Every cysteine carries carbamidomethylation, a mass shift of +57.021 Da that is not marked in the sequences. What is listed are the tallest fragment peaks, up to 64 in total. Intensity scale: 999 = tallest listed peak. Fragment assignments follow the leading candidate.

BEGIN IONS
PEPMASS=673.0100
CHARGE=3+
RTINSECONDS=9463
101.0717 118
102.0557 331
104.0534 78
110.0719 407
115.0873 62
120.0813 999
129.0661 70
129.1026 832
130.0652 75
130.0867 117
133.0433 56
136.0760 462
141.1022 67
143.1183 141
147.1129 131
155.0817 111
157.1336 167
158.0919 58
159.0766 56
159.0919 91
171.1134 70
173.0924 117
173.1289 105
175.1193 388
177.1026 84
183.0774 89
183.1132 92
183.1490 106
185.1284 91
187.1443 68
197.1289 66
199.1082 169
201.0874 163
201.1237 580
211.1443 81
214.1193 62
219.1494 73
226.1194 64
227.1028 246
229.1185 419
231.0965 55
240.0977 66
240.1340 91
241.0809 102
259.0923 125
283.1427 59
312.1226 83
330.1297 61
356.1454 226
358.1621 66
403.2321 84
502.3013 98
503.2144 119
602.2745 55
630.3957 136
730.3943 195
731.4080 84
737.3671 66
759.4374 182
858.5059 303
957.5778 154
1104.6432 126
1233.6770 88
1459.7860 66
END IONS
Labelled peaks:
| m/z | ion |
|---|---|
| 175.12 | y1 |
| 403.23 | y3 |
| 502.30 | y4 |
| 630.40 | y5 |
| 759.44 | y6 |
| 858.51 | y7 |
| 957.58 | y8 |
| 1104.64 | y9 |
| 1233.68 | y10 |
| 1459.79 | y12 |
| 730.39 | y12++ |
| 229.12 | b2 |
| 358.16 | b3 |
| 158.09 | y1-NH3 |
| 201.12 | a2 |
| 330.13 | internal EEA |
| 356.15 | internal EPE |
| 503.21 | internal PEEF |
| 102.06 | imm(E) |
| 120.08 | imm(F) |
Sequence: VEEAEPEEFVVEKVLDR (confidence 0.99)
Modifications: none
Elemental formula: C89H141N21O32
Theoretical neutral mass: 2016.0052 Da
Protein match: Chromobox protein homolog 3 (CBX3, Q13185)
Residues: 22-38
Taxon: Homo sapiens
Neutral mass: 2016.008 Da
Order not fixed by the main ion series: V1-E2, A4-E5, P6-E7, L15-D16

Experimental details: The sample was obtained from Homo sapiens. Experimental condition: material: peripheral blood mononuclear cells; treatment: untreated control; extract: nuclear proteins; method: Q Exactive LC-MS/MS. The digesting enzyme was trypsin. Peptide fragmentation: HCD.